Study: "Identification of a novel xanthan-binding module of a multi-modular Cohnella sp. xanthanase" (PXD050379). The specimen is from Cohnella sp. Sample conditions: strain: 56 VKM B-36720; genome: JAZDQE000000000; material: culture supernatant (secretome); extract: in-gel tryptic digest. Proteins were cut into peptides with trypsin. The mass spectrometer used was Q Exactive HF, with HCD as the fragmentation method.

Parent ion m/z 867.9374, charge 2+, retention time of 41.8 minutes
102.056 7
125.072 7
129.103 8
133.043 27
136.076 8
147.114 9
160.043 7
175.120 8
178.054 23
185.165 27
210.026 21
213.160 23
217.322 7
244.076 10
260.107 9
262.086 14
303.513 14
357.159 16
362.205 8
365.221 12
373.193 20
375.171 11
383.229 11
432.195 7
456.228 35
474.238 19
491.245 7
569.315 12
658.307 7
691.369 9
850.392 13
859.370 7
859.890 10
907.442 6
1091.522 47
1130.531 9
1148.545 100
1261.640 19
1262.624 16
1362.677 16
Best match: IVC(+57.02)TIGPSSESLENTK
Confidence: 99%
Close rivals: n/a
Modifications: carbamidomethylation on C3; Precursor error: +5.6 ppm; Intensity explained: 74%; Bonds covered: 10 of 15; Observed mass: 1733.860 Da; Order taken from the database: I1-V2, P7-S8, S9-E10, S11-L12, N14-T15
Annotation:
102.056 7 immonium E
125.072 7 ?
129.103 8 y(1)-H2O
133.043 27 immonium C(cam)
136.076 8 ?
147.114 9 y(1)
160.043 7 ?
175.120 8 ?
178.054 23 ?
185.165 27 a(2)
210.026 21 ?
213.160 23 b(2)
217.322 7 ?
244.076 10 internal-C(+57.02)T-H2O
260.107 9 internal-VC(+57.02)
262.086 14 internal-C(+57.02)T
303.513 14 ?
357.159 16 internal-C(+57.02)TI-H2O
362.205 8 y(3)
365.221 12 ?
373.193 20 b(3)
375.171 11 internal-C(+57.02)TI
383.229 11 ?
432.195 7 internal-C(+57.02)TIG
456.228 35 b(4)-H2O
474.238 19 b(4)
491.245 7 y(4)
569.315 12 b(5)-H2O
658.307 7 ?
691.369 9 y(6)
850.392 13 ?
859.370 7 ?
859.890 10 ?
907.442 6 y(8)
1091.522 47 y(10)
1130.531 9 y(11)-H2O
1148.545 100 y(11)
1261.640 19 y(12)
1262.624 16 ?
1362.677 16 y(13)